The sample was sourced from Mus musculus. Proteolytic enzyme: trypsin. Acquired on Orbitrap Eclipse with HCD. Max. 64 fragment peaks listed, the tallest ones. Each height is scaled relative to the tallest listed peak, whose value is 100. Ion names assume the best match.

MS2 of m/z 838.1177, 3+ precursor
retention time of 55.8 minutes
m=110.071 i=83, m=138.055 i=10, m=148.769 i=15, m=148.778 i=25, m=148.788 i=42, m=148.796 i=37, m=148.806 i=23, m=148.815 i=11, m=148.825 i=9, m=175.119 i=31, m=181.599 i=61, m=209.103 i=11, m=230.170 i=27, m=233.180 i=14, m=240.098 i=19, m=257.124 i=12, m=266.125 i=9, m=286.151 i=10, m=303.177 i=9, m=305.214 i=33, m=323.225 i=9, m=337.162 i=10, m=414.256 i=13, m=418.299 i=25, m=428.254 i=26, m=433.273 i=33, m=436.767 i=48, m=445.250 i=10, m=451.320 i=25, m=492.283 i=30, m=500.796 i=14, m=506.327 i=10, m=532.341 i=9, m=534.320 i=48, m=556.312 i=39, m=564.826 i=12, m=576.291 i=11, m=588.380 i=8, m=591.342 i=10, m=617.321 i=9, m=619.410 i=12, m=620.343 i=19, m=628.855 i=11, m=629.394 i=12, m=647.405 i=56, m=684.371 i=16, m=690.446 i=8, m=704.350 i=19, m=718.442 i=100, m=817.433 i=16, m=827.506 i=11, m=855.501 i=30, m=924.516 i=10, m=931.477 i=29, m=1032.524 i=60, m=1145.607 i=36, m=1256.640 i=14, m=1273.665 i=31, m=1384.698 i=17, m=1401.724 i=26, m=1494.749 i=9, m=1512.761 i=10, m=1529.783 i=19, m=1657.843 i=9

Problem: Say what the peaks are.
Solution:
175.119	y1
303.177	y2
445.250	y4
576.291	y5
704.350	y6
817.433	y7
931.477	y8
1032.524	y9
1145.607	y10
1273.665	y11
1401.724	y12
1529.783	y13
1657.843	y14
433.273	b1
534.320	b2
647.405	b3
718.442	b4
855.501	b5
428.254	b5²⁺
492.283	b6²⁺
556.312	b7²⁺
620.343	b8²⁺
684.371	b9²⁺
286.151	y2-NH3
1256.640	y11-NH3
1384.698	y12-NH3
1512.761	y13-NH3
629.394	b3-H2O
506.327	a2
619.410	a3
690.446	a4
827.506	a5
209.103	int. AH
257.124	int. QQ
266.125	int. HQ
337.162	int. AHQ
110.071	imm(H)
305.214	tag ion

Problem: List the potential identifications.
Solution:
1. [TMTpro]-QTIAHQQQQLTNLQMAAQR | 99%

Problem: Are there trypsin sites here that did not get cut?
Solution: Count: 0.

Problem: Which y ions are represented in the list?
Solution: y1, y2, y4, y5, y6, y7, y8, y9, y10, y11, y12, y13 and y14.

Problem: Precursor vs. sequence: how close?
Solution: That is an error of +0.5 ppm, since the calculated m/z is 838.1173.

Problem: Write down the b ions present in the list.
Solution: b1, b2, b3, b4, b5, b6, b7, b8 and b9.